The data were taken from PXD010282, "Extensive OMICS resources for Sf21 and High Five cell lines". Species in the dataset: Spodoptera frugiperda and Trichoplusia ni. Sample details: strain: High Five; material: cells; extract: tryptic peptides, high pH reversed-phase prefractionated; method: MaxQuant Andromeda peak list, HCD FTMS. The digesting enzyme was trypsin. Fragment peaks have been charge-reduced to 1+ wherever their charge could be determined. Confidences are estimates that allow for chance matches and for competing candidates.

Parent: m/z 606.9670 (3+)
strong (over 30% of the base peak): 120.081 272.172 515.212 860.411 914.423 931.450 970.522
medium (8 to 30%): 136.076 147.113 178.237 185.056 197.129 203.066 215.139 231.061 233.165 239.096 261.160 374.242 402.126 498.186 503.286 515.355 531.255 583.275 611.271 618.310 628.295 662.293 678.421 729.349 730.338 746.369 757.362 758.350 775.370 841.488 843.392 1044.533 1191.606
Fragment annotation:
147.11 → y1
374.24 → y3
503.29 → y4
618.31 → y5
746.37 → y6
860.41 → y7
931.45 → y8
1044.53 → y9
1191.61 → y10
231.06 → b2
402.13 → b4
515.21 → b5
628.30 → b6
775.37 → b7
729.35 → y6-NH3
843.39 → y7-NH3
914.42 → y8-NH3
498.19 → b5-NH3
611.27 → b6-NH3
203.07 → a2
233.17 → int. IF-CO
261.16 → int. IF
120.08 → imm. F
Interpretation: DDGNLIFIANQDENIK, probability 0.99
PTMs: none; Molecular formula: C78H123N21O29; Error: -0.2 ppm; Bonds covered: 12 of 15; Order not fixed by the main ion series: G3-N4, N14-I15